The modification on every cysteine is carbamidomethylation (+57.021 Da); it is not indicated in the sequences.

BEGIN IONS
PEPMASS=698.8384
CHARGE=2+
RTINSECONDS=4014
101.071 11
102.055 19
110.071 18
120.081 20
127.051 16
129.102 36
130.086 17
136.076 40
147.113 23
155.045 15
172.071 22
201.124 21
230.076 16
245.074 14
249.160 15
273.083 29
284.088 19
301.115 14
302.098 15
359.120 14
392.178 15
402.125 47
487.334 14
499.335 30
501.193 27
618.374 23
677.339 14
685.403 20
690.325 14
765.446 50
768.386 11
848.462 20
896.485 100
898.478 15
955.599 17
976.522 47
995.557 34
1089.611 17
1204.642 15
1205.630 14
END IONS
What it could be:
1. [Carbamyl]-GGDEVMFMRIAK (prob. 99%)
Chemical formula: C59H97N17O18S2
Calculated mass: 1395.6639 Da
Explained intensity: 54%
Bond coverage: 7 of 11
Neutral mass: 1395.662 Da
Residues whose order the peaks leave open: G1-D3, R9-A11
Marked peaks: y1 = 147.113, y4 = 487.334, y5 = 618.374, y6 = 765.446, y7 = 896.485, y8 = 995.557, b3 = 273.083, b4 = 402.125, b5 = 501.193, y1-H2O = 129.102, y1-NH3 = 130.086, y2-NH3 = 201.124, parent-NH3++ = 690.325, internal GDE-H2O = 284.088, internal GDE = 302.098, Imm-E = 102.055, Imm-F = 120.081
Looks chimeric with: GNEAELYIDIGAYGEPRVK (3+, m/z 698.69): b2 = 172.071, b3 = 301.115, y4 = 499.335, y6 = 685.403, y7 = 848.462, y9 = 976.522, y10 = 1089.611

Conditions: The origin of the sample is Homo sapiens. The sample: strain: U2OS; treatment: hydroxyurea; time: 2 h; extract: His10-SUMO-2 conjugate purification (denaturing). The digestion used trypsin. Which fragmentation method? HCD.